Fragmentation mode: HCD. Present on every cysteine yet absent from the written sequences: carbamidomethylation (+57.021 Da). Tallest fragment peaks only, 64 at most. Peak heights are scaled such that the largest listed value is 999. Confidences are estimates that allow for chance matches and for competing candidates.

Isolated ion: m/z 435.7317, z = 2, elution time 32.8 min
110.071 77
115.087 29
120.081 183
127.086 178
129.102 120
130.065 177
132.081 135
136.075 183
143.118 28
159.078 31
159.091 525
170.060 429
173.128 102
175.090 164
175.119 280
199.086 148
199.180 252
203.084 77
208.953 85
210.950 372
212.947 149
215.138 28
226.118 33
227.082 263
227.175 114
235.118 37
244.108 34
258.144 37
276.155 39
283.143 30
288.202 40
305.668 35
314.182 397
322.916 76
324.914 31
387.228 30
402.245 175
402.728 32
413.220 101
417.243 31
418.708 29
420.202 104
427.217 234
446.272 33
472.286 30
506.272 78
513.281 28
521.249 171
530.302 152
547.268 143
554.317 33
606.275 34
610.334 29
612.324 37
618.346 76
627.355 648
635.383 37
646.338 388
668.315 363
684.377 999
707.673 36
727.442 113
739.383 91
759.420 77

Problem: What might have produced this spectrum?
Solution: WGPQNIR [0.99]

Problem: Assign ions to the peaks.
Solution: 159.091 -> imm W, 175.119 -> y1, 244.108 -> b2, 288.202 -> y2, 305.668 -> y5-17^2, 314.182 -> y5^2, 402.245 -> y3, 427.217 -> precursor-17^2, 513.281 -> y4-17, 530.302 -> y4, 610.334 -> y5-17, 627.355 -> y5, 684.377 -> y6

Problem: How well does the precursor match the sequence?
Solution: The error is -2.2 ppm, given a calculated m/z of 435.7327.

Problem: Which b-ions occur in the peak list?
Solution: b2.

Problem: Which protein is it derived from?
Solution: Peroxisomal 2,4-dienoyl-CoA reductase [(3E)-enoyl-CoA-producing] (DECR2, Q9NUI1), residues 196 to 202.